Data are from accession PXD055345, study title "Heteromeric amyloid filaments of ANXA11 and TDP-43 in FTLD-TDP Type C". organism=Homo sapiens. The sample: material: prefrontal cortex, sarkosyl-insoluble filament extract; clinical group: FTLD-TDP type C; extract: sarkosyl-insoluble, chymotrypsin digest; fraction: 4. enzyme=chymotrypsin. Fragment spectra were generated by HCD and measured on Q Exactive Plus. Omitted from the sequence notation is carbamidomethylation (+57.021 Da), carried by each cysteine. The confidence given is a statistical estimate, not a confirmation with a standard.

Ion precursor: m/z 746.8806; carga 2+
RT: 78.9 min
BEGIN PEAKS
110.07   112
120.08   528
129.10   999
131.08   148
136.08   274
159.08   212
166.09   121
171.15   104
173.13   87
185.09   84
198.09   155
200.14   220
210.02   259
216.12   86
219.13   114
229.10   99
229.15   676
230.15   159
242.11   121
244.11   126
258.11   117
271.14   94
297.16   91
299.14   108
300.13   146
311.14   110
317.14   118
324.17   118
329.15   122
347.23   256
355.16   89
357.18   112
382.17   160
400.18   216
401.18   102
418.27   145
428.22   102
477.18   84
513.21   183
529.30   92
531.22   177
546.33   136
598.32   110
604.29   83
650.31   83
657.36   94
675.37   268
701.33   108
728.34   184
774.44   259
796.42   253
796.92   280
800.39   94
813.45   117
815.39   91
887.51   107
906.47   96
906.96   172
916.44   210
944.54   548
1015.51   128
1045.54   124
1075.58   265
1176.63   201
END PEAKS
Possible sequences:
1) ASGTTMGLVEQAKSL | good
Modifications: none
Monoisotopic mass: 1491.7603 Da
Mass error: -9.1 ppm
Explained intensity: 37%
Species: Homo sapiens
Neutral mass: 1491.747 Da
Stretches of unproven order: A1-S2, G3-T4, S14-L15
Assigned peaks:
219.13 → y2
347.23 → y3
418.27 → y4
546.33 → y5
675.37 → y6
774.44 → y7
887.51 → y8
944.54 → y9
1075.58 → y10
1176.63 → y11
159.08 → b2
317.14 → b4
529.30 → y5-17
657.36 → y6-18
198.09 → b3-18
299.14 → b4-18
400.18 → b5-18
531.22 → b6-18
701.33 → b8-18
800.39 → b9-18
131.08 → a2
311.14 → internal-EQA-18
329.15 → internal-EQA
357.18 → internal-VEQ
428.22 → internal-VEQA